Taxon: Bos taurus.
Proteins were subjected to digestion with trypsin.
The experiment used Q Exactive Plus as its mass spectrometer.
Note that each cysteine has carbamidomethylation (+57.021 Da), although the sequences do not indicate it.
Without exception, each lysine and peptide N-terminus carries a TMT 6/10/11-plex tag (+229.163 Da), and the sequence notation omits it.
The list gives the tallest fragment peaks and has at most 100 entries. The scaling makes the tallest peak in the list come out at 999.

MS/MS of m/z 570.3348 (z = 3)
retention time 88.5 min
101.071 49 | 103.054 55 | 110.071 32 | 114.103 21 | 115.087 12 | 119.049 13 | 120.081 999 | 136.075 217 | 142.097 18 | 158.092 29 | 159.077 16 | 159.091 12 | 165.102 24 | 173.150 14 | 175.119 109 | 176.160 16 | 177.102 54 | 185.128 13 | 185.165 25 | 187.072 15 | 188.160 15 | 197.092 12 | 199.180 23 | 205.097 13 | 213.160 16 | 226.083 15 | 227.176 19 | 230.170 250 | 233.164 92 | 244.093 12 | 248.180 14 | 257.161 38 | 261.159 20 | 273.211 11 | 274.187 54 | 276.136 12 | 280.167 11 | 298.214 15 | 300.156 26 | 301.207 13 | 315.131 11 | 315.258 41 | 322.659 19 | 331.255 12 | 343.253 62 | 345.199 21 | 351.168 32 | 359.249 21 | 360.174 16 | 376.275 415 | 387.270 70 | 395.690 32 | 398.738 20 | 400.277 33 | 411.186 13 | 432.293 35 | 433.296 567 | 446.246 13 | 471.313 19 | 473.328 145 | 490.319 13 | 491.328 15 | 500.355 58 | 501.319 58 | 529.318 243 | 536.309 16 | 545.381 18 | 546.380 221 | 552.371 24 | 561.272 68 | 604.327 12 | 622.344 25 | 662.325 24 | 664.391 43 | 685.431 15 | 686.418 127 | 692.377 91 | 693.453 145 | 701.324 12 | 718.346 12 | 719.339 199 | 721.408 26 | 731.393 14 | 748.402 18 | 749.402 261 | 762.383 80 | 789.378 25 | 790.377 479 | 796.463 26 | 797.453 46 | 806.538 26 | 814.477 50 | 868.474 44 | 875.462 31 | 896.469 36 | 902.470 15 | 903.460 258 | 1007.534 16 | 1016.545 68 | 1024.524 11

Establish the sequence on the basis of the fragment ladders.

Taking the precursor at m/z 570.3348 with its charge of 3+, we get a neutral mass of 1707.983 Da.

The y ions, taken from the C-terminus, build up from water plus a proton (19.018):
y1 376.275: +357.257 = K(+229.16)
y2 433.296: +57.021 = G
y3 546.380: +113.084 = L/I
y4 693.453: +147.073 = F
y5 806.538: +113.085 = L/I
From the final y ion to the whole peptide (MH+): 902.45 = a gap that this step does not resolve

From the N-terminus, the b series, with one proton (1.007) as its origin:
b1 345.199: +344.192 = D with the terminal +229.16
b2 446.246: +101.047 = T
b3 561.272: +115.026 = D
b4 662.325: +101.053 = T
b5 719.339: +57.014 = G
b6 790.377: +71.038 = A
b7 903.460: +113.083 = L/I
b8 1016.545: +113.085 = L/I

Match = DTDTGALLFIGK, mass (calc.) = 1707.981 Da. The masses do not tell L from I, so that choice is not read from the ladders.

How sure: 99%
What each peak is: imm(F) = 120.081; internal-TG = 159.077; internal-AL = 185.128; internal-LL-CO = 199.180; internal-LL = 227.176; tag ion = 230.170; internal-LF-CO = 233.164; internal-LF = 261.159; internal-ALL = 298.214; b1 = 345.199; y1-NH3 = 359.249; y1 = 376.275; y2 = 433.296; b2 = 446.246; y3 = 546.380; b3 = 561.272; b4 = 662.325; y4 = 693.453; b5-H2O = 701.324; b5 = 719.339; a6 = 762.383; b6 = 790.377; y5 = 806.538; a7 = 875.462; b7 = 903.460; b8 = 1016.545